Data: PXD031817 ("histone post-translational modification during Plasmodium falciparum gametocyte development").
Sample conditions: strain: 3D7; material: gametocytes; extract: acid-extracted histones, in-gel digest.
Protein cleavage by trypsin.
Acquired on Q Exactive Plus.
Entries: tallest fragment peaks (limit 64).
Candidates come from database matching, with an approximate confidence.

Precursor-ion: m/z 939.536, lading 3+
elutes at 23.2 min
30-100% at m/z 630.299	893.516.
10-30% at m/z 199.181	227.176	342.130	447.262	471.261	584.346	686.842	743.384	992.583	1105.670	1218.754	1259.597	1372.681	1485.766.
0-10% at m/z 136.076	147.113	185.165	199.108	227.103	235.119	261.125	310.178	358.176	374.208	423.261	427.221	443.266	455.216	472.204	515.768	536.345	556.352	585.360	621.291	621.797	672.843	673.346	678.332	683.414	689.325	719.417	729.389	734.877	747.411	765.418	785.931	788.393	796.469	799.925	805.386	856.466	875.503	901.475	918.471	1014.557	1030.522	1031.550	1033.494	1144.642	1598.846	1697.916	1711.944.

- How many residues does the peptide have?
  Its length is 24 residues.

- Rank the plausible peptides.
  * LLPEDIPHVLENDIIIVPPYLIYK (confident)

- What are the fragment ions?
  136.076: Y immonium, 147.113: y1, 199.108: int PE-CO, 199.181: a2, 227.103: int PE, 227.176: b2, 235.119: int PH, 261.125: int PY, 310.178: y2, 342.130: int PED, 358.176: int PPY, 374.208: int PYL, 423.261: y3, 447.262: y7++, 455.216: int LPED, 471.261: int PPYL, 472.204: int LEND, 536.345: y4, 584.346: int PPYLI, 689.325: int PEDIPH, 734.877: b13-NH3++, 743.384: b13++, 747.411: int PPYLIY, 796.469: y6, 799.925: b14++, 856.466: b15++, 893.516: y7, 992.583: y8, 1014.557: b9, 1105.670: y9, 1218.754: y10, 1485.766: b13, 1598.846: b14, 1711.944: b15

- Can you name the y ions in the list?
  y1, y2, y3, y4, y6, y7, y8, y9 and y10.

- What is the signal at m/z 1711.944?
  The ion b15 gives the peak at m/z 1711.944; it corresponds to the first 15 residues (LLPEDIPHVLENDII), charge 1+.

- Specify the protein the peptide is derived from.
  Osmiophilic body protein G377 (PF3D7_1250100, Q8I4T3), residues 37 to 60.